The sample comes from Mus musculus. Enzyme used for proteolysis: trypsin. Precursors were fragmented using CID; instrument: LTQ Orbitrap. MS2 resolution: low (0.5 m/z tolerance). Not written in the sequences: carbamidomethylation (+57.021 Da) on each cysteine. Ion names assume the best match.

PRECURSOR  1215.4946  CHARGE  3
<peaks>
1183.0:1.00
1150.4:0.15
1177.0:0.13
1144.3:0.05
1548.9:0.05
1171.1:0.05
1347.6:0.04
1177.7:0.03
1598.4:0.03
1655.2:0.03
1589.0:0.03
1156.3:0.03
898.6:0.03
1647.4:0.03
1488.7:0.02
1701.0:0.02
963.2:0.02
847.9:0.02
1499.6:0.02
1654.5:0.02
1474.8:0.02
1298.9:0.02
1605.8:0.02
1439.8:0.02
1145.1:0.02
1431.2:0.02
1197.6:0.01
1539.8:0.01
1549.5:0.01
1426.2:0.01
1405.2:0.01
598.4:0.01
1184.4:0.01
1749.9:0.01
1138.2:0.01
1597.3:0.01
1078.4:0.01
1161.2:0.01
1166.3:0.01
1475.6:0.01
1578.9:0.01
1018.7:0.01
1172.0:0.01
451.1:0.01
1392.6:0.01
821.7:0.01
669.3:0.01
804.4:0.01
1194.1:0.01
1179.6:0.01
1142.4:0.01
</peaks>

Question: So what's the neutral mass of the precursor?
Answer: Neutral mass = 3 × (m/z − 1.00728) = 3643.462 Da.

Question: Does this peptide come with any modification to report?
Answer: Yes, this peptide carries phosphorylation on S7 and phosphorylation on S11.

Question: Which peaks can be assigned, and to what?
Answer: y14^2+ at 847.9, y15^2+ +T at 898.6, y16^2+ +E at 963.2, y22^2+ at 1347.6, y27^2+ at 1647.4, y20-98^2+ at 1177.0, y26-98^2+ at 1548.9, y27-98^2+ at 1598.4, y28-98^2+ at 1655.2, b29-98^2+ at 1701.0, p-98^3+ at 1183.0

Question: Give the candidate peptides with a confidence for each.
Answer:
#1 THIVFAS(+79.97)DNES(+79.97)ETEETSTQEQSCPEKELMK - fairly confident, 85%
#2 THIVFAS(+79.97)DNESET(+79.97)EETSTQEQSCPEKELMK - doubtful, 5%
Positional isomers that this scan does not fully resolve.